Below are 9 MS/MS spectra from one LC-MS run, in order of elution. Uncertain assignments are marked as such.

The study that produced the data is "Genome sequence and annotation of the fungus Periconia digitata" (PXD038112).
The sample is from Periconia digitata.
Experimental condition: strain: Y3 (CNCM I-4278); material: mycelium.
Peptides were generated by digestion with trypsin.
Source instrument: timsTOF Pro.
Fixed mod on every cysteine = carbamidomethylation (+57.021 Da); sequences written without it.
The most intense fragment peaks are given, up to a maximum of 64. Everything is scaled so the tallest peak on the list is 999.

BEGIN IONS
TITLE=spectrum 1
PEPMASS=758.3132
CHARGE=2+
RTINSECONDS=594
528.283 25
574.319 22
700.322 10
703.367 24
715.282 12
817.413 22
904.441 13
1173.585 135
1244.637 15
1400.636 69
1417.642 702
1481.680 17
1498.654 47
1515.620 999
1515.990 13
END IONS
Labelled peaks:
703.367 → y6
715.282 → b7-98
Candidates, best first:
  NSSS(ph)DEIESSRPK, 0.20
  NS(ph)SSDEIESSRPK, 0.20
  NSS(ph)SDEIESSRPK, 0.15

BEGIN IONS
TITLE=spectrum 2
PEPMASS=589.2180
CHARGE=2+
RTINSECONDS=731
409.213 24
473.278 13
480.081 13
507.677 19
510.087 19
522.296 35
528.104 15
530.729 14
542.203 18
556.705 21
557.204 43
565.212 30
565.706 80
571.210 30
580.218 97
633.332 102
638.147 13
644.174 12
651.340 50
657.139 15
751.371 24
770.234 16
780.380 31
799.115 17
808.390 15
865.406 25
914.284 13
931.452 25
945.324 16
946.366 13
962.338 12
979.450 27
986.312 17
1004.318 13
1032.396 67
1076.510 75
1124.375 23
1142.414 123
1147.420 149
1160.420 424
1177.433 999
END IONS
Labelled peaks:
409.213 → y3
522.296 → y4
651.340 → y5
780.380 → y6
962.338 → y7
633.332 → y5-18
945.324 → y7-17
580.218 → precursor-18^2+
Candidates, best first:
  QSEEELYAR and an iron(III) ion in place of three protons (+52.911 Da), position not fixed by the fragments, 0.40

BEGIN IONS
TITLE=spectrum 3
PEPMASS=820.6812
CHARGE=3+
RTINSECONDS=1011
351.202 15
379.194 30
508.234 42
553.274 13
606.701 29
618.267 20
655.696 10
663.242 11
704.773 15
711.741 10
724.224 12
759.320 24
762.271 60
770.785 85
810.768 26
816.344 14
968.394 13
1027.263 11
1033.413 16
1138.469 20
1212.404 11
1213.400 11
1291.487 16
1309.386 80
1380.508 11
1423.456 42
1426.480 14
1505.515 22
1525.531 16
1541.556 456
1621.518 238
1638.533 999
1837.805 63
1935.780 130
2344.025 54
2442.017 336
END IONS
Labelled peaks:
1935.780 → y18
968.394 → y18^2+
1837.805 → y18-98
379.194 → b4-17
508.234 → b5-17
Candidates, best first:
  QGPIEPVVSTGS(ph)DHGGHNYGDEK, 0.20
  QGPIEPVVS(ph)TGSDHGGHNYGDEK, 0.15
  QGPIEPVVST(ph)GSDHGGHNYGDEK, 0.05

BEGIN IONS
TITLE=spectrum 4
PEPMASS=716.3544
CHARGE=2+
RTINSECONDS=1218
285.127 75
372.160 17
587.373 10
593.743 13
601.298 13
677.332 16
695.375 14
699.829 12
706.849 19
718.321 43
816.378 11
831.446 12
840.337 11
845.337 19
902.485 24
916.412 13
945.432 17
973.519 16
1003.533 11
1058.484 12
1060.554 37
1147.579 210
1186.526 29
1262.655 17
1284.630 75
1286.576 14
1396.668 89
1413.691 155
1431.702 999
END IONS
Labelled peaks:
587.373 → y5
831.446 → y7
902.485 → y8
973.519 → y9
1060.554 → y10
1147.579 → y11
1284.630 → y12
372.160 → b3
845.337 → b8
1186.526 → b11
1431.702 → precursor
Candidates, best first:
  FHSSAAEDVLEVK, 0.99
Organism: Periconia digitata

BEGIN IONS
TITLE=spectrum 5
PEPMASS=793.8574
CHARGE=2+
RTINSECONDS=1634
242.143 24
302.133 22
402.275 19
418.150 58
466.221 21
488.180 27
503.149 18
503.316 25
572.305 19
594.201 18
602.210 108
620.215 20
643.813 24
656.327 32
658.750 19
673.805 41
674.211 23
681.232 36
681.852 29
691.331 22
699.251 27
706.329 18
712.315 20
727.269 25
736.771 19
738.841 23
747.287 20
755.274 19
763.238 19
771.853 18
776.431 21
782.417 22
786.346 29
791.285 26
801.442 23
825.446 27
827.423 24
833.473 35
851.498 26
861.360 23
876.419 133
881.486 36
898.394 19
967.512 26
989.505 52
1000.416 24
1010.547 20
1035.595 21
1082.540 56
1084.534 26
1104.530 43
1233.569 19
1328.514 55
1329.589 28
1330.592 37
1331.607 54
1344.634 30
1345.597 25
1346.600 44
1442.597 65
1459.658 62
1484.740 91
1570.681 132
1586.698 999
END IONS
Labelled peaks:
402.275 → y4
503.316 → y5
967.512 → y9
1082.540 → y10
1329.589 → y12
418.150 → b3
620.215 → b5
602.210 → b5-18
1330.592 → y12 isotope
Candidates, best first:
  WACSDSVDYTAIAK, 0.85
Organism: Periconia digitata

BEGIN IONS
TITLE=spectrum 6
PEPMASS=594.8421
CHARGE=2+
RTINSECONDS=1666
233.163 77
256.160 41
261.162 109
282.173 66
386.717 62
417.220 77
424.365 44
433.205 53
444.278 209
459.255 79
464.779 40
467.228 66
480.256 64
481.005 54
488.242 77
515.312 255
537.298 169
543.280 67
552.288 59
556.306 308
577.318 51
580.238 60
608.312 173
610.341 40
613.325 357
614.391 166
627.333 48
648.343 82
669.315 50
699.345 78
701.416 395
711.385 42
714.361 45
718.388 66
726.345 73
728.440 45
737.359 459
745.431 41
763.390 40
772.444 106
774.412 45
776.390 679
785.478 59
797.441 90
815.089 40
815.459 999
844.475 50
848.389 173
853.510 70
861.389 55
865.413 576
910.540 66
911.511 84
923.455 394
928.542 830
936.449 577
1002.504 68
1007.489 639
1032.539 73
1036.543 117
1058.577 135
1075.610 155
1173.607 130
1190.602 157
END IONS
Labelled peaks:
444.278 → y4
515.312 → y5
614.391 → y6
701.416 → y7
815.459 → y8
928.542 → y9
464.779 → y9^2+
1075.610 → y10
261.162 → b2
745.431 → b7
797.441 → y8-18
910.540 → y9-18
911.511 → y9-17
1058.577 → y10-17
233.163 → a2
Candidates, best first:
  IFINSVAPTVK, 0.99
Organism: Periconia digitata

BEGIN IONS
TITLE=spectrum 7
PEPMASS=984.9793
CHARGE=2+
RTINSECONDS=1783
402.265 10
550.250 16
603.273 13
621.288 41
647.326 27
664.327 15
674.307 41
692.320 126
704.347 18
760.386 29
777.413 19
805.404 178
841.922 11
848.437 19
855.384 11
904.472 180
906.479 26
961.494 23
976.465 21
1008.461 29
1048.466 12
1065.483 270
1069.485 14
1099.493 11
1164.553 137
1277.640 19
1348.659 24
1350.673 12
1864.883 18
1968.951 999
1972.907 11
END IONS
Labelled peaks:
402.265 → y4
848.437 → y8
1008.461 → y9
1065.483 → y10
1164.553 → y11
1277.640 → y12
1348.659 → y13
550.250 → b5
621.288 → b6
692.320 → b7
805.404 → b8
904.472 → b9
961.494 → b10
1048.466 → y10-17
603.273 → b6-18
674.307 → b7-18
664.327 → a7
777.413 → a8
976.465 → precursor-17^2+
1968.951 → precursor
Candidates, best first:
  TGVYEAAIVGCTETDAAIK, 0.90
Organism: Periconia digitata

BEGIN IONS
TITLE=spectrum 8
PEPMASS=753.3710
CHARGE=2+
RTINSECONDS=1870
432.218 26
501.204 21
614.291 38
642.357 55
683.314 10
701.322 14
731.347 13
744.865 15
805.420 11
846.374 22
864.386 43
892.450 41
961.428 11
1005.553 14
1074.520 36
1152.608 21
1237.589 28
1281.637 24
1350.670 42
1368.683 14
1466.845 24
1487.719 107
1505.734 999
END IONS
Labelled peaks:
432.218 → y3
642.357 → y5
805.420 → y6
892.450 → y7
1005.553 → y8
1152.608 → y9
1281.637 → y10
1368.683 → y11
501.204 → b4
614.291 → b5
701.322 → b6
864.386 → b7
961.428 → b8
1074.520 → b9
1237.589 → b10
1350.670 → b11
683.314 → b6-18
846.374 → b7-18
744.865 → precursor-17^2+
1505.734 → precursor
Candidates, best first:
  HSEFISYPIYLH, 0.99
Organism: Periconia digitata

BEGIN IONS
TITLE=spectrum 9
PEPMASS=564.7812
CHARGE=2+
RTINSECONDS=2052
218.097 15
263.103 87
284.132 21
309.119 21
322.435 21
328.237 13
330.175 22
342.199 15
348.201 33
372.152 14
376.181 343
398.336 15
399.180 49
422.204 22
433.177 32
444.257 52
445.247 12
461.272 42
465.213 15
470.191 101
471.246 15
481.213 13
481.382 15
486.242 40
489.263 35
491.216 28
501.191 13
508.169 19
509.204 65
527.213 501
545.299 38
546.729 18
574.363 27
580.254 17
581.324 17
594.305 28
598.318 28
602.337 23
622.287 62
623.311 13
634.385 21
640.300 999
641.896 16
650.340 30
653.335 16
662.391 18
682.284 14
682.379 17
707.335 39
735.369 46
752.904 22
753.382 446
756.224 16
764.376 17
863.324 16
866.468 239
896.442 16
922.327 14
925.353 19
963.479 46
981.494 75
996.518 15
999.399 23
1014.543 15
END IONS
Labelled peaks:
284.132 → y3
470.191 → y5
527.213 → y6
640.300 → y7
753.382 → y8
866.468 → y9
981.494 → y10
263.103 → b2
376.181 → b3
489.263 → b4
602.337 → b5
509.204 → y6-18
622.287 → y7-18
735.369 → y8-18
963.479 → y10-18
471.246 → b4-18
461.272 → a4
342.199 → internal DLL
Candidates, best first:
  FDLLIGADGAH, 0.99
Organism: Periconia digitata